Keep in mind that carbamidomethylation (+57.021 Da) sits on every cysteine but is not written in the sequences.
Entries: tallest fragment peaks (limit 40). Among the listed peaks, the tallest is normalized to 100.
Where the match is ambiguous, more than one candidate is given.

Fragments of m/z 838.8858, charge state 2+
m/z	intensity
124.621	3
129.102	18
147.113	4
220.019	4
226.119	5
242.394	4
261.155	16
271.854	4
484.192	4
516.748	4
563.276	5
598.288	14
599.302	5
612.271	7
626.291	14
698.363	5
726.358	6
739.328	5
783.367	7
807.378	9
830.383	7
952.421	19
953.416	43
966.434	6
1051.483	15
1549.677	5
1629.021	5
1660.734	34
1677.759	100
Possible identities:
1) ISSSNHVGNSMSSQNK | probable
Formula: C65H109N23O27S | Theoretical neutral mass: 1675.7584 Da | Bonds covered: 5 of 15 | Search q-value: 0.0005 | Protein: RNA helicase (LOC113497171, A0A7E5VVL7) | Location: 7-22 | Species: Trichoplusia ni | Observed mass: 1675.757 Da | Residues the ladder does not order: I1-H6, G8-M11, S12-Q14
Fragment assignments:
y1-H2O: 129.102
y1: 147.113
y2: 261.155
y5: 563.276
b6: 626.291
parent-NH3++: 830.383
y9: 952.421
b10-NH3: 966.434
y10: 1051.483

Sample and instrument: Organisms in this study: Spodoptera frugiperda and Trichoplusia ni. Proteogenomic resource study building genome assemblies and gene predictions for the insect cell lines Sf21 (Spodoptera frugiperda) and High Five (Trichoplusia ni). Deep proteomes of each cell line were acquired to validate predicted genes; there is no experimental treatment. Experimental condition: strain: High Five; material: cells; extract: tryptic peptides, high pH reversed-phase prefractionated; method: MaxQuant Andromeda peak list, HCD FTMS. Proteins were cut into peptides with trypsin. These are deconvoluted peaks, so an ion of higher charge, the precursor included, can appear at its 1+ m/z.